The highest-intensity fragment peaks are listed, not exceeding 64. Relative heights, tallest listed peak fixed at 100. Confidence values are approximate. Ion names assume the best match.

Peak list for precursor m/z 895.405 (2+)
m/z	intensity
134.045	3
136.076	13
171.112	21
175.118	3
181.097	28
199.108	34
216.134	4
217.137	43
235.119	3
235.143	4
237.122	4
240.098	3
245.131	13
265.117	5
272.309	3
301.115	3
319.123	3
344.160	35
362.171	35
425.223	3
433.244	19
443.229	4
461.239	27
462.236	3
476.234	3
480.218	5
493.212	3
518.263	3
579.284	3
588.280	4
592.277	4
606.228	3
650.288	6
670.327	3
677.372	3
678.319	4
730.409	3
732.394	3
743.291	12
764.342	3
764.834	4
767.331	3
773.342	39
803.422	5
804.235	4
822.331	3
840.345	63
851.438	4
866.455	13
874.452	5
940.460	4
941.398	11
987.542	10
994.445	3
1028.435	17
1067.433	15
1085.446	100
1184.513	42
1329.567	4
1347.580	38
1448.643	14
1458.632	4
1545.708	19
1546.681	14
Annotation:
mz,ion
134.05,y1
136.08,imm. Y
171.11,int. PT-CO
181.10,int. PT-H2O
199.11,int. PT
217.14,a2
235.12,int. PH
237.12,int. TY-CO
245.13,b2
265.12,int. TY
301.12,y3-H2O
319.12,y3
344.16,int. PTY-H2O
362.17,int. PTY
425.22,b4-H2O
443.23,b4
461.24,int. PTYV
518.26,int. PTYVG
588.28,b5-H2O
606.23,y6
650.29,int. PHGTEQ
743.29,y7
764.34,y15-H2O²⁺
764.83,y15-NH3²⁺
773.34,y15²⁺
822.33,y8-H2O
840.35,y8
941.40,y9
1028.44,y10
1067.43,y11-H2O
1085.45,y11
1184.51,y12
1329.57,y13-H2O
1347.58,y13
1448.64,y14
Best candidate: MLPTYVGSTPHGTEQGD
Confidence: almost certain
Modifications: none; Formula: C76H116N20O28S; Calculated monoisotopic mass: 1788.7989 Da; Matched intensity: 80%; Backbone bonds with an ion: 12 of 16; Protein match: Hexokinase-3 (HK3, P52790); Position in protein: 74-90; Species: Homo sapiens; Observed mass: 1788.795 Da; Stretches of unproven order: M1-L2, G12-E14, Q15-G16

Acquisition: organism=Homo sapiens. Fragmentation mode: HCD.